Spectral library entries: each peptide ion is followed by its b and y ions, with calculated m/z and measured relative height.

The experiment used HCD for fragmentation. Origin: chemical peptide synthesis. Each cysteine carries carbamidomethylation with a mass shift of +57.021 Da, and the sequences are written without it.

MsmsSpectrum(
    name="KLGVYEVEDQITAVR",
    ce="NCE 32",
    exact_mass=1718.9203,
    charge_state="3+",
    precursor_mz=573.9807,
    ions=[(175.12, 0.140, "y1"), (223.64, 0.030, "y4^2"), (242.19, 0.010, "b2"), (274.19, 0.080, "y2"), (345.22, 0.190, "y3"), (345.69, 0.020, "b6^2"), (398.28, 0.090, "b4"), (446.27, 1.000, "y4"), (517.26, 0.020, "b9^2"), (559.36, 0.420, "y5"), (561.34, 0.080, "b5"), (687.41, 0.120, "y6"), (690.38, 0.310, "b6"), (789.45, 0.240, "b7"), (802.44, 0.180, "y7"), (918.49, 0.130, "b8"), (931.48, 0.080, "y8"), (1030.55, 0.010, "y9"), (1033.52, 0.120, "b9"), (1161.58, 0.140, "b10")]
)

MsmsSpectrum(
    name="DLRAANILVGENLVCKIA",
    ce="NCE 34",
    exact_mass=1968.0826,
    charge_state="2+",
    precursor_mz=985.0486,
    ions=[(203.14, 0.080, "y2"), (229.12, 0.030, "b2"), (331.23, 0.450, "y3"), (385.22, 0.110, "b3"), (456.26, 0.060, "b4"), (483.79, 0.240, "b9^2"), (491.26, 0.650, "y4"), (512.30, 0.120, "b10^2"), (527.29, 0.100, "b5"), (576.82, 0.140, "b11^2"), (590.33, 0.130, "y5"), (633.84, 0.230, "b12^2"), (641.34, 0.170, "b6"), (690.39, 0.800, "b13^2"), (703.42, 0.040, "y6"), (739.92, 0.050, "b14^2"), (754.42, 0.420, "b7"), (817.46, 0.080, "y7"), (867.50, 0.710, "b8"), (883.98, 0.090, "b16^2"), (927.54, 0.240, "y17^2"), (940.52, 0.880, "b17^2"), (966.57, 1.000, "b9"), (1003.52, 0.120, "y9"), (1023.59, 0.140, "b10"), (1102.59, 0.050, "y10"), (1152.64, 0.280, "b11"), (1215.68, 0.050, "y11"), (1266.68, 0.290, "b12"), (1379.76, 0.220, "b13"), (1478.83, 0.320, "b14")]
)

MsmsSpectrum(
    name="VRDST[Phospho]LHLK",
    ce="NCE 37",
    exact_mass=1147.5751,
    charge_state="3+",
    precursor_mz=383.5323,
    ions=[(147.11, 0.810, "y1"), (186.11, 0.070, "b3^2"), (199.13, 0.390, "y3^2"), (229.62, 0.010, "b4^2"), (255.67, 0.060, "y4^2"), (256.18, 0.400, "b2"), (260.20, 0.630, "y2"), (371.20, 1.000, "b3"), (397.26, 0.750, "y3"), (458.24, 0.170, "b4"), (510.34, 0.140, "y4")]
)

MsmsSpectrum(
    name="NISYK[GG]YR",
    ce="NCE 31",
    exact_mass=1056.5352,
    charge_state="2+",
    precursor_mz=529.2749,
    ions=[(175.12, 0.030, "y1"), (228.13, 0.100, "b2"), (315.17, 0.020, "b3"), (338.18, 0.040, "y2"), (415.71, 0.010, "y5^2"), (580.32, 0.080, "y3"), (743.38, 0.150, "y4"), (830.42, 1.000, "y5"), (943.50, 0.020, "y6")]
)

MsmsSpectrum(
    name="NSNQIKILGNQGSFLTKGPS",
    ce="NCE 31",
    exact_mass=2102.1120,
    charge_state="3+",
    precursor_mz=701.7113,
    ions=[(202.08, 0.230, "b2"), (203.10, 1.000, "y2"), (260.12, 0.130, "y3"), (316.13, 0.060, "b3"), (375.21, 0.020, "y7^2"), (388.22, 0.240, "y4"), (444.18, 0.190, "b4"), (489.27, 0.340, "y5"), (511.27, 0.020, "y10^2"), (541.80, 0.030, "b10^2"), (557.27, 0.140, "b5"), (602.35, 0.220, "y6"), (605.83, 0.090, "b11^2"), (634.34, 0.070, "b12^2"), (653.34, 0.020, "y13^2"), (685.36, 0.060, "b6"), (749.42, 0.150, "y7"), (773.93, 0.040, "y15^2"), (798.45, 0.120, "b7"), (830.48, 0.040, "y16^2"), (836.45, 0.070, "y8"), (858.46, 0.010, "b16^2"), (893.47, 0.200, "y9"), (911.53, 0.060, "b8"), (951.02, 0.270, "b18^2"), (951.53, 0.300, "y18^2"), (968.55, 0.030, "b9"), (1021.53, 0.010, "y10"), (1082.60, 0.030, "b10"), (1192.60, 0.030, "y12"), (1210.65, 0.050, "b11"), (1305.68, 0.010, "y13")]
)

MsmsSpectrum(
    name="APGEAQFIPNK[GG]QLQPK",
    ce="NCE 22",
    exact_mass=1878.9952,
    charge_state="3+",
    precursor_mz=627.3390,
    ions=[(169.10, 0.060, "b2"), (226.12, 0.010, "b3"), (244.17, 0.240, "y2"), (355.16, 0.060, "b4"), (372.22, 0.050, "y3"), (426.20, 0.020, "b5"), (428.26, 0.050, "y6^2"), (485.31, 0.060, "y4"), (533.80, 1.000, "y8^2"), (554.26, 0.080, "b6"), (590.35, 0.050, "y9^2"), (613.37, 0.100, "y5"), (634.33, 0.040, "b11^2"), (663.88, 0.030, "y10^2"), (698.35, 0.020, "b12^2"), (701.33, 0.360, "b7"), (727.91, 0.030, "y11^2"), (754.90, 0.020, "b13^2"), (763.43, 0.100, "y12^2"), (814.41, 0.470, "b8"), (818.93, 0.070, "b14^2"), (827.95, 0.020, "y13^2"), (855.50, 0.030, "y6"), (856.46, 0.250, "y14^2"), (904.99, 0.050, "y15^2"), (969.55, 0.040, "y7"), (1025.51, 0.020, "b10"), (1066.60, 0.410, "y8"), (1179.68, 0.010, "y9")]
)

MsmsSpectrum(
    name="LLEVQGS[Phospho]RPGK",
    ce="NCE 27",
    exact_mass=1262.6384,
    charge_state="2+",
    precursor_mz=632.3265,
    ions=[(147.11, 0.030, "y1"), (227.18, 0.130, "b2"), (301.19, 0.040, "y3"), (356.22, 0.140, "b3"), (454.72, 0.020, "y8^2"), (455.29, 0.030, "b4"), (457.29, 0.010, "y4"), (519.24, 0.040, "y9^2"), (575.78, 0.040, "y10^2"), (583.34, 1.000, "b5"), (624.29, 0.020, "y5"), (681.31, 0.040, "y6"), (809.37, 0.030, "y7"), (908.43, 0.050, "y8"), (963.47, 0.020, "b8"), (1037.48, 0.050, "y9")]
)

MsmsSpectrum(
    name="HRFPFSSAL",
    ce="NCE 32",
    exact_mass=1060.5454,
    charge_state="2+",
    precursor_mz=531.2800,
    ions=[(132.10, 0.944, "y1"), (203.14, 0.578, "y2"), (294.17, 0.437, "b2"), (343.18, 0.465, "b5^2"), (386.70, 0.563, "b6^2"), (430.21, 1.000, "b7^2"), (441.24, 0.197, "b3"), (465.73, 0.324, "b8^2"), (685.36, 0.366, "b5"), (772.39, 0.225, "b6"), (859.42, 0.423, "b7"), (930.46, 0.620, "b8")]
)

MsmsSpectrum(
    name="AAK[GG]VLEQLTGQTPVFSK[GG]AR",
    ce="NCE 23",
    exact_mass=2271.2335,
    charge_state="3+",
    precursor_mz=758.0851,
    ions=[(175.12, 0.020, "y1"), (246.16, 0.030, "y2"), (385.22, 0.180, "b3"), (427.74, 0.020, "b7^2"), (459.76, 0.560, "y7^2"), (484.29, 0.170, "b4"), (488.29, 0.030, "y3"), (510.29, 0.160, "y8^2"), (534.81, 0.060, "b9^2"), (563.32, 0.020, "b10^2"), (574.31, 0.010, "y9^2"), (575.33, 0.130, "y4"), (597.37, 0.140, "b5"), (602.83, 0.080, "y10^2"), (627.35, 0.070, "b11^2"), (653.35, 0.100, "y11^2"), (677.87, 0.360, "b12^2"), (709.89, 0.060, "y12^2"), (722.39, 0.230, "y5"), (726.41, 0.100, "b6"), (773.92, 0.060, "y13^2"), (775.93, 0.020, "b14^2"), (821.46, 0.080, "y6"), (838.44, 0.090, "y14^2"), (854.47, 0.080, "b7"), (894.98, 0.110, "y15^2"), (918.52, 1.000, "y7"), (944.52, 0.120, "y16^2"), (967.56, 0.130, "b8"), (1019.56, 0.160, "y8"), (1065.59, 0.020, "y17^2"), (1068.60, 0.090, "b9"), (1125.63, 0.050, "b10"), (1147.62, 0.030, "y9"), (1204.64, 0.080, "y10"), (1253.68, 0.060, "b11"), (1305.69, 0.040, "y11"), (1354.73, 0.150, "b12")]
)

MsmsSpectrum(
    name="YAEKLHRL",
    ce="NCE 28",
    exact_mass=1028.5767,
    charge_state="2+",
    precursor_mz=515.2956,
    ions=[(235.11, 0.710, "b2"), (288.20, 0.180, "y2"), (333.72, 0.220, "y5^2"), (364.15, 0.290, "b3"), (398.25, 0.470, "y6^2"), (425.26, 0.740, "y3"), (433.76, 0.760, "y7^2"), (449.75, 0.270, "b7^2"), (538.35, 1.000, "y4"), (605.33, 0.240, "b5"), (666.44, 0.660, "y5"), (795.48, 0.720, "y6"), (866.52, 0.170, "y7")]
)